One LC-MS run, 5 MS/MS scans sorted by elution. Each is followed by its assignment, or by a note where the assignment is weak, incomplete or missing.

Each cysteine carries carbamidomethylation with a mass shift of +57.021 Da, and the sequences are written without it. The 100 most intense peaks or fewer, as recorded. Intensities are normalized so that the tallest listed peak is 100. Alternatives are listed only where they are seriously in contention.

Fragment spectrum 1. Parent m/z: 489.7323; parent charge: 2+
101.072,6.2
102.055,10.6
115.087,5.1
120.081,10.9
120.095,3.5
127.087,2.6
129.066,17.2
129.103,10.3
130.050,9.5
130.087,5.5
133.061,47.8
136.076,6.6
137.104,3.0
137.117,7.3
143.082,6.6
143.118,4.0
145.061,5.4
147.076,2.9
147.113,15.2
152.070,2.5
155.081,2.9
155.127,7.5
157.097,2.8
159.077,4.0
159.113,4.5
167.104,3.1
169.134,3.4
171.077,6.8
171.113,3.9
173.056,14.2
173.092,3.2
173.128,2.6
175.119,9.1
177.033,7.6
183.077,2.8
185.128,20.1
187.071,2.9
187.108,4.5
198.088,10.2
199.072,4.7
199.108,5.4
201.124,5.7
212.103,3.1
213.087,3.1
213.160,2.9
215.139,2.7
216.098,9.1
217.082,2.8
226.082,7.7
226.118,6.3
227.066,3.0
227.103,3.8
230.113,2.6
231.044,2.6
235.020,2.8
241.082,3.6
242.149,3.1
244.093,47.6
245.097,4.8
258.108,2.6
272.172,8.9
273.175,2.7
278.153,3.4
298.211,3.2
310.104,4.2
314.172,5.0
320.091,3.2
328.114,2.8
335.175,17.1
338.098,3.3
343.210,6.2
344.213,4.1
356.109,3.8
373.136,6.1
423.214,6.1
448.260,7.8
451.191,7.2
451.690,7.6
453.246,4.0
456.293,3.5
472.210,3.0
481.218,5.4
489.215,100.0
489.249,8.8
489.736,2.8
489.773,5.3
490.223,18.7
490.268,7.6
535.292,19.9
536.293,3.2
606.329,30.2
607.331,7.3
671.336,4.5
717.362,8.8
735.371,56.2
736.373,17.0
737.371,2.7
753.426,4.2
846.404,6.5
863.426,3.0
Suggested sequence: N[+0.9840]QEASLGMK
Estimated probability: 0.90
Not ruled out: NQ[+0.9840]EASLGMK, 0.10
The fragments leave the site open.
Ions assigned for the first candidate: y7+ at 735.371 | b2+ at 244.093 | y6+ at 606.329 | y5+ at 535.292 | y3+ at 335.175 | y7+ M+1 at 736.373 | y1+ at 147.113 | imm. E at 102.055 | y1-H2O+ at 129.103 | a2+ at 216.098 | y7-H2O+ at 717.362 | y4+ at 448.260 | b2-H2O+ at 226.082 | y6+ M+1 at 607.331 | y8-NH3+ at 846.404 | imm. Q at 101.072 | b3+ at 373.136 | y8-H2O++ at 423.214 | y1-NH3+ at 130.087 | p-NH3++ at 481.218 | b2+ M+1 at 245.097 | b3-NH3+ at 356.109 | y2+ at 278.153 | y5+ M+1 at 536.293 | y8+ at 863.426 | b2-NH3+ at 227.066 | y7+ M+2 at 737.371

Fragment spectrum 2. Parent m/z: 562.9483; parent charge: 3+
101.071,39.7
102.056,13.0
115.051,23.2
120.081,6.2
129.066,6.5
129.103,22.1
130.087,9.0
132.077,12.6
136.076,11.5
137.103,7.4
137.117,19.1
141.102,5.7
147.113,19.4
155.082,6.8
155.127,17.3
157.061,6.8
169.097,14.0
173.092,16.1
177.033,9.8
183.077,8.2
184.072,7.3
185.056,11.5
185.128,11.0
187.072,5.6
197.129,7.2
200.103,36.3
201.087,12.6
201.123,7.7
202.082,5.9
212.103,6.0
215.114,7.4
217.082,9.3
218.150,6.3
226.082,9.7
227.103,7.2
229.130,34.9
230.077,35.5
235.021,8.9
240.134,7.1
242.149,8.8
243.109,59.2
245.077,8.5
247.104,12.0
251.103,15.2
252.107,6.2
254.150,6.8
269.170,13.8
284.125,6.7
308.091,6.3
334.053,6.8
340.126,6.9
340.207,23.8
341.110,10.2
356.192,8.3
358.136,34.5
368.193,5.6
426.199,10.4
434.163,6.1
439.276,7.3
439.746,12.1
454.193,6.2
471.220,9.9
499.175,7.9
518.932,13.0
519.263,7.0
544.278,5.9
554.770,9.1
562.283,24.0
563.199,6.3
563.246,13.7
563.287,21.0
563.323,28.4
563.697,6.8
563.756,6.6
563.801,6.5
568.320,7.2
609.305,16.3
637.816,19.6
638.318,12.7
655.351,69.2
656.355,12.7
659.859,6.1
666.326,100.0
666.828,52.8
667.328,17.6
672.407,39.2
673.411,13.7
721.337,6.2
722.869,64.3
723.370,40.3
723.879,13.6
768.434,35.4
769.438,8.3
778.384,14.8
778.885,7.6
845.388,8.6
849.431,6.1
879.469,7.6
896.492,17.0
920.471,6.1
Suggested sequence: [+43.0058]-AQLGGPEAAKSDETAAK
Estimated probability: 0.99
Ions assigned: y14++ at 666.326 | y15++ at 722.869 | b2+ at 243.109 | y14++ M+1 at 666.828 | y15++ M+1 at 723.370 | imm. Q at 101.071 | b1+ at 115.051 | y1-H2O+ at 129.103 | y13++ at 637.816 | y1+ at 147.113 | y14++ M+2 at 667.328 | y12++ at 609.305 | y16-NH3++ at 778.384 | imm. E at 102.056 | y13++ M+1 at 638.318 | b2-NH3+ at 226.082 | y1-NH3+ at 130.087 | b3+ at 356.192 | y2-NH3+ at 201.123 | y16-NH3++ M+1 at 778.885 | a2+ at 215.114 | internal GPE at 284.125 | y2+ at 218.150 | y7+ at 721.337 | y9+ at 920.471 | y8+ at 849.431 | internal GGP at 212.103

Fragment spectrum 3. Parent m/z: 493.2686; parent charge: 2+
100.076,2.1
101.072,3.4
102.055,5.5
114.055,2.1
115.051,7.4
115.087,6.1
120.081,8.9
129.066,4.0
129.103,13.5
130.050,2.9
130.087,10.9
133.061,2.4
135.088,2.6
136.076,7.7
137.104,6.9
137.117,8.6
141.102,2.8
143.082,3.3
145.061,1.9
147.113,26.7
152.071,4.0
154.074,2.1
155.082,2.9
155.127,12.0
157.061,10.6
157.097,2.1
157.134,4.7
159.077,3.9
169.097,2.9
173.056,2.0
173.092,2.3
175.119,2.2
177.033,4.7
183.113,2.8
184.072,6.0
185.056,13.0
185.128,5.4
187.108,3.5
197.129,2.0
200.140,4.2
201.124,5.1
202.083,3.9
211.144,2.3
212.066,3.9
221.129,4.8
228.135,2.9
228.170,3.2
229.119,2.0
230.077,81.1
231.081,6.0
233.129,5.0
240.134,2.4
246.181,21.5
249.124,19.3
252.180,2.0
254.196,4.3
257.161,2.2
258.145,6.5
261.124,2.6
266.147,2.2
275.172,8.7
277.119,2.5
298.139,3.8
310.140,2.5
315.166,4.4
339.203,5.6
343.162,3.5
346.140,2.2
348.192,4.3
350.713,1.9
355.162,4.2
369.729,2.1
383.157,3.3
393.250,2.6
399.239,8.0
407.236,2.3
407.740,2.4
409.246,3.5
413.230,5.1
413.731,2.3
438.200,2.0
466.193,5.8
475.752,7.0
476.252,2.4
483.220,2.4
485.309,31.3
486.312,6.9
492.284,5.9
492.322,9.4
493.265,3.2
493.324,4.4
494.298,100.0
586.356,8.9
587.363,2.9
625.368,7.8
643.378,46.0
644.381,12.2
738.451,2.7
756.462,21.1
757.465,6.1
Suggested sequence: NN[+0.9840]LGTPLQK
Estimated probability: 0.55
Not ruled out: N[+0.9840]NLGTPLQK, 0.40
The fragments leave the site open.
Ions assigned for the first candidate: b2+ at 230.077 | y6+ at 643.378 | y4+ at 485.309 | y1+ at 147.113 | y7+ at 756.462 | y1-H2O+ at 129.103 | y6+ M+1 at 644.381 | y1-NH3+ at 130.087 | y5+ at 586.356 | y2+ at 275.172 | y6-H2O+ at 625.368 | y4+ M+1 at 486.312 | y2-NH3+ at 258.145 | y7+ M+1 at 757.465 | b2+ M+1 at 231.081 | internal PLQ at 339.203 | internal N[+0.9840]L-CO at 201.124 | a3+ at 315.166 | internal GT at 159.077 | b2-H2O+ at 212.066 | a2+ at 202.083 | b3+ at 343.162 | imm. Q at 101.072 | b4-NH3+ at 383.157 | y5+ M+1 at 587.363 | y7-H2O+ at 738.451 | b5-H2O+ at 483.220 | internal PL at 211.144 | y2-H2O+ at 257.161 | y7-H2O++ at 369.729 | internal N[+0.9840]L at 229.119

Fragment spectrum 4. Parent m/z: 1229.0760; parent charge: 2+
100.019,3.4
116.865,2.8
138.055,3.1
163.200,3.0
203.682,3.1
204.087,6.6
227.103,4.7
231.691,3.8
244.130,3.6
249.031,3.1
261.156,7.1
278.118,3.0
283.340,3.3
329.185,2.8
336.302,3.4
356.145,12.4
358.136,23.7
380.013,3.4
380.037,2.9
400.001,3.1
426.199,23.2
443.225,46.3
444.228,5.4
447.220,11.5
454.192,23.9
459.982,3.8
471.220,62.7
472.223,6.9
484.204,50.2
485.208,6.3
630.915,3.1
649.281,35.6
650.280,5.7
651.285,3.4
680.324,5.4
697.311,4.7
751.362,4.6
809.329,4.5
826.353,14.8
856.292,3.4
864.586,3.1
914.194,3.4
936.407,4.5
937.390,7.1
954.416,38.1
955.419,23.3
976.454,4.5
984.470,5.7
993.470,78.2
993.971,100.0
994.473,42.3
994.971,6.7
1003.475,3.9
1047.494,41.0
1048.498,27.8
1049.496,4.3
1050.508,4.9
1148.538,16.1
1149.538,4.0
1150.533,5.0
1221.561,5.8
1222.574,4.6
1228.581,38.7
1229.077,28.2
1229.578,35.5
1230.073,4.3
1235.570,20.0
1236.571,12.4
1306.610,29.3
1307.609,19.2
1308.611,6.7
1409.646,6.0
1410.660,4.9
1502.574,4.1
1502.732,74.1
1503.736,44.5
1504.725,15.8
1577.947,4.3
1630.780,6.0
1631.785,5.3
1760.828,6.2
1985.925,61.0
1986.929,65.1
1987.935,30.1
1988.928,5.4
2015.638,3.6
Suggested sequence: AGDNIPEEQPVASTPTTVSDGENK isolated at M+1
Estimated probability: 0.90
Ions assigned: y19++ M+1 at 993.971 | y19++ at 993.470 | y15+ at 1502.732 | y19+ M+1 at 1986.929 | b5+ at 471.220 | y19+ at 1985.925 | internal PEEQ at 484.204 | a5+ at 443.225 | y15+ M+1 at 1503.736 | y19++ M+2 at 994.473 | y10+ at 1047.494 | b9+ at 954.416 | y6+ at 649.281 | y19+ M+2 at 1987.935 | y13+ at 1306.610 | y10+ M+1 at 1048.498 | b5-NH3+ at 454.192 | b4+ at 358.136 | b9+ M+1 at 955.419 | y12+ at 1235.570 | y13+ M+1 at 1307.609 | y11+ at 1148.538 | b8+ at 826.353 | internal PEE at 356.145 | y12+ M+1 at 1236.571 | y4+ at 447.220 | y2+ at 261.156 | b9-NH3+ at 937.390 | b5+ M+1 at 472.223 | y19++ M+3 at 994.971 | y13+ M+2 at 1308.611 | internal PEEQ M+1 at 485.208 | b14+ at 1409.646 | y16+ at 1630.780 | b12+ at 1221.561 | y6+ M+1 at 650.280 | y19-H2O++ at 984.470 | internal PEEQPV at 680.324 | a5+ M+1 at 444.228 | y19+ M+3 at 1988.928 | y16+ M+1 at 1631.785 | b11+ at 1150.533 | y10+ M+3 at 1050.508 | b14+ M+1 at 1410.660 | internal PE at 227.103 | b7+ at 697.311 | b12+ M+1 at 1222.574 | b8-NH3+ at 809.329 | b9-H2O+ at 936.407 | y10+ M+2 at 1049.496 | y11+ M+1 at 1149.538 | y2-NH3+ at 244.130 | y6+ M+2 at 651.285

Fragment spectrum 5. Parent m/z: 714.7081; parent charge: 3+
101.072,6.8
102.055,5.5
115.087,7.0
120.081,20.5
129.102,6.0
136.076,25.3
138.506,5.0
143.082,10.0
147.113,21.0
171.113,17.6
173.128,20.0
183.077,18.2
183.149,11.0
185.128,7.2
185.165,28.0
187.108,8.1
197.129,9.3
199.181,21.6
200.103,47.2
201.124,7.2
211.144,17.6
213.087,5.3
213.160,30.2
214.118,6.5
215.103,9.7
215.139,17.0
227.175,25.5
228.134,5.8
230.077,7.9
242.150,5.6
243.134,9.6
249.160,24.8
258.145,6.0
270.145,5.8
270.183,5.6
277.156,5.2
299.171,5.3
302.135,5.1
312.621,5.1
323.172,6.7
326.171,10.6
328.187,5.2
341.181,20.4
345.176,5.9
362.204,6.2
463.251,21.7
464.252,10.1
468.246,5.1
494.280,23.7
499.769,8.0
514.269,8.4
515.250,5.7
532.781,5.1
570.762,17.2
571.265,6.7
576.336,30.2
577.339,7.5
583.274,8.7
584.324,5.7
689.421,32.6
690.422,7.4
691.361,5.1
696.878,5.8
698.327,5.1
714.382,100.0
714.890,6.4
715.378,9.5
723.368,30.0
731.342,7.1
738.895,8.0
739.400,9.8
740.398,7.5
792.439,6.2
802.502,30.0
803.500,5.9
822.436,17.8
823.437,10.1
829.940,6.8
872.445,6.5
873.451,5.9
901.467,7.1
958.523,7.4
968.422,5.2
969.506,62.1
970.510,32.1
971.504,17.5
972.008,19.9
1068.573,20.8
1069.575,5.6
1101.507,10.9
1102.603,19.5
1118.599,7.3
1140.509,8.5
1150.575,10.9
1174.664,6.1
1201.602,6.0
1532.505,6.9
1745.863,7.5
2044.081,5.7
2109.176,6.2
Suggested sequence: AQPLEQDSAVDNALLLTQSK isolated at M+1
Estimated probability: 0.90
Ions assigned: b2+ at 200.103 | y6+ at 689.421 | y5+ at 576.336 | y7+ at 802.502 | y4+ at 463.251 | y1+ at 147.113 | y10+ at 1102.603 | b2-NH3+ at 183.077 | y4+ M+1 at 464.252 | internal PLEQD at 583.274 | y5+ M+1 at 577.339 | y6+ M+1 at 690.422 | imm. Q at 101.072 | y3+ at 362.204 | internal SAV at 258.145 | y1-H2O+ at 129.102 | y7+ M+1 at 803.500 | y3-NH3+ at 345.176 | imm. E at 102.055 | internal NAL at 299.171 | internal QPLE at 468.246

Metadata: The sample was taken from Homo sapiens. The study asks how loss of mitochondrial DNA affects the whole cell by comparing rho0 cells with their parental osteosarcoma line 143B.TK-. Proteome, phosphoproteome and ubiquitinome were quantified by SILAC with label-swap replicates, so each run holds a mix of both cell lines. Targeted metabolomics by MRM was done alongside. Experimental condition: material: cells; strain: 143B.TK- and its rho0 derivative (mixed); method: SILAC labelling, Q Exactive; silac mix: rho0 cells versus parental 143B.TK- cells. For digestion, trypsin was used. The fragments were produced by HCD.